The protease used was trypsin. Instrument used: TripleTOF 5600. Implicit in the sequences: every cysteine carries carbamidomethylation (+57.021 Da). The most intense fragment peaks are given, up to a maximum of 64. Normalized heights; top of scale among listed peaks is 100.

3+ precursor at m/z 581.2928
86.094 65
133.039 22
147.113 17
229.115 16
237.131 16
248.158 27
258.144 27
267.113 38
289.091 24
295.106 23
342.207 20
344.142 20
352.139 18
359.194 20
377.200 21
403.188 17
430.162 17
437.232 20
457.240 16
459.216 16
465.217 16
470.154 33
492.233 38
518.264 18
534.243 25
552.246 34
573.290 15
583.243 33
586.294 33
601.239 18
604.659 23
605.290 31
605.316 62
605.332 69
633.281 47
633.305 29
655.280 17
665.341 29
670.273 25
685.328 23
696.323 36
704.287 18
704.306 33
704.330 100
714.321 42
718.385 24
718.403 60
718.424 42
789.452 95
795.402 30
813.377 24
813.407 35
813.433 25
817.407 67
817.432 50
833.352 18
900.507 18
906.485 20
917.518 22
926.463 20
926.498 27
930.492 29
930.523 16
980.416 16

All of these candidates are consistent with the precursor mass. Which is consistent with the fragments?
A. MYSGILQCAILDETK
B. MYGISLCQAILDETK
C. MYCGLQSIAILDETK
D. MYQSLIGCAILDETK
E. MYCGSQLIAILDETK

B. Matches among the b and y ions: 9 for A, 11 for B, 7 for C, 7 for D and 7 for E.

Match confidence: secure, 99%
Ions assigned: 86.09 (immonium L/I), 147.11 (y1+), 248.16 (y2+), 258.14 (internal-GIS), 267.11 (a2+), 295.11 (b2+), 352.14 (b3+), 359.19 (y3-H2O+), 377.20 (y3+), 465.22 (b4+), 492.23 (y4+), 534.24 (b5-H2O+), 552.25 (b5+), 605.32 (y5+), 665.34 (b6+), 718.40 (y6+)